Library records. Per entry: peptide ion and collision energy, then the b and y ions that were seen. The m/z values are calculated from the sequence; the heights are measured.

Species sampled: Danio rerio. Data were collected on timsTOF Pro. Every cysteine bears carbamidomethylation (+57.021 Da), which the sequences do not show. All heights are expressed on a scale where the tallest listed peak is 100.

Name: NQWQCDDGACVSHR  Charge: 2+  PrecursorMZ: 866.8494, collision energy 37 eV
• 399.210:100% y(3)
• 429.188:59% b(3)
• 786.368:90% y(7)
• 901.394:51% y(8)
• 1016.421:37% y(9)
• 1176.452:41% y(10)

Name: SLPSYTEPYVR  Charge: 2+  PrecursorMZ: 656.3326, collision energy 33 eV
• 274.187:8% y(2)
• 437.251:24% y(3)
• 534.303:100% y(4)
• 548.271:44% b(5)
• 663.346:53% y(5)
• 764.394:38% y(6)
• 875.415:18% b(8)
• 927.457:49% y(7)
• 1014.489:7% y(8)
• 1111.542:15% y(9)

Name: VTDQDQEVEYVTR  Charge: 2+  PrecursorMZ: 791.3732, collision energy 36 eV
• 276.167:100% y(2)
• 316.150:49% b(3)
• 375.235:34% y(3)
• 444.209:46% b(4)
• 538.298:74% y(4)
• 559.236:83% b(5)
• 667.341:79% y(5)
• 687.294:61% b(6)
• 766.409:26% y(6)
• 816.337:62% b(7)
• 895.452:46% y(7)
• 915.405:17% b(8)
• 1023.511:57% y(8)
• 1044.448:12% b(9)
• 1138.537:41% y(9)

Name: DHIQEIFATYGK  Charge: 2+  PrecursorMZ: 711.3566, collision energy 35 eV
• 253.093:20% b(2)
• 366.177:100% b(3)
• 468.245:46% y(4)
• 539.282:63% y(5)
• 623.278:74% b(5)
• 686.351:93% y(6)
• 736.362:19% b(6)
• 799.435:54% y(7)
• 883.431:91% b(7)
• 928.477:85% y(8)
• 954.468:17% b(8)
• 1055.516:48% b(9)
• 1056.536:24% y(9)
• 1169.620:44% y(10)